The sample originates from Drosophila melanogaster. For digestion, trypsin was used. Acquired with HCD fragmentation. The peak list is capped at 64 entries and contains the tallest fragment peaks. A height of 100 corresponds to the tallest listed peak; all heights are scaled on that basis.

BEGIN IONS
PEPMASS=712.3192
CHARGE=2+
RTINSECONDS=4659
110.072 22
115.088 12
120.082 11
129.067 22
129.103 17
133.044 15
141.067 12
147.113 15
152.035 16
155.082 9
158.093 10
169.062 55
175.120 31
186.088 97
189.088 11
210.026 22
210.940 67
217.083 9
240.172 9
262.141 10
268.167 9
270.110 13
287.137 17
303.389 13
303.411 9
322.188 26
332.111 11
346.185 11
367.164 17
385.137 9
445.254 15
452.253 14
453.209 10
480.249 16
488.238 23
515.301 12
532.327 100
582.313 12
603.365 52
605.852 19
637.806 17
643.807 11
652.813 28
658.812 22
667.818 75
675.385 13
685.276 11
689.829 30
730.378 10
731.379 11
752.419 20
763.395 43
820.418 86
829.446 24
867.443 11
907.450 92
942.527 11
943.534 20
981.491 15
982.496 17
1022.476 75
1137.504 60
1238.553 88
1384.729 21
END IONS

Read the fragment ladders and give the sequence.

At charge 2+, a precursor m/z of 712.3192 gives a neutral mass of 1422.624 Da.

y series, read from the C-terminus, beginning at water plus a proton (19.018):
y1 175.120: +156.102 = R
y2 322.188: +147.068 = F
y4 532.327: +210.139 = maybe L/I + P; order not shown
y5 603.365: +71.038 = A
y6 763.395: +160.030 = C(+57.02)
y7 820.418: +57.023 = G
y8 907.450: +87.032 = S
y9 1022.476: +115.026 = D
y10 1137.504: +115.028 = D
y11 1238.553: +101.049 = T
Final y -> MH+: 185.08 = maybe A + N, or G + Q; order not shown

Here is the b series, read from the N-terminus and starting from a proton (1.007):
b2 186.088: +185.081 = maybe A + N, or G + Q; order not shown
b3 287.137: +101.049 = T

What the steps support is [185.081 Da]TDDSGC[+57.0215]A[210.139 Da]FR; they leave the rest open.

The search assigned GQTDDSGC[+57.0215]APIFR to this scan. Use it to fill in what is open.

185.081 Da is GQ, whose residues add up to 185.080.
210.139 Da is PI, whose residues add up to 210.137.
The peptide's calculated mass is 1422.620 Da.

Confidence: 99%
Fragment matches: [(175.120, "y1 +R"), (322.188, "y2 +F"), (532.327, "y4 +PI"), (603.365, "y5 +A"), (763.395, "y6 +C[+57.0215]"), (820.418, "y7 +G"), (907.450, "y8 +S"), (1022.476, "y9 +D"), (1137.504, "y10 +D"), (1238.553, "y11 +T"), (186.088, "b2 +GQ"), (287.137, "b3 +T"), (515.301, "y4-NH3"), (169.062, "b2-NH3"), (270.110, "b3-NH3"), (385.137, "b4-NH3"), (158.093, "a2"), (189.088, "internal TD-CO"), (217.083, "internal TD"), (332.111, "internal TDD"), (120.082, "imm(F)"), (133.044, "imm(C(cam))")]